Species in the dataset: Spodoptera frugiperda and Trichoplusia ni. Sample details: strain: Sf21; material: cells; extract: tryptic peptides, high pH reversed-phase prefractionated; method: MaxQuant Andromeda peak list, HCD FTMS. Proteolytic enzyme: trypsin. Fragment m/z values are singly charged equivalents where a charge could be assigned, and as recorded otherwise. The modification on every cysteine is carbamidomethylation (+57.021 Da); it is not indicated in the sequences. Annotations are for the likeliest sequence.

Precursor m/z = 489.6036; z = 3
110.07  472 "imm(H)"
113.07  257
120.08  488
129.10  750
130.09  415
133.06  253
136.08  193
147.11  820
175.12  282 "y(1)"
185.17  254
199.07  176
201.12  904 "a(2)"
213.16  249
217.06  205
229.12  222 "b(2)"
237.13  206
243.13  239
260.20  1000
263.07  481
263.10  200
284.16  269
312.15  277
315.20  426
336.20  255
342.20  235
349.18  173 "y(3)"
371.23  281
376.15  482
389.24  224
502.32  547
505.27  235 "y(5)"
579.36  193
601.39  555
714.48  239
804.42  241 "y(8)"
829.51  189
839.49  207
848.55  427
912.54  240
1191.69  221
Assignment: DIVVHVLADGVSSR
Certainty: highly likely, 90%
Chemical formula: C63H107N19O21
Explained intensity: 18%
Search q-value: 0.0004
Source protein: Isochorismatase domain-containing protein 1 (LOC118280026, A0A9R0DIW2)
Location: 130-143
Neutral mass: 1465.789 Da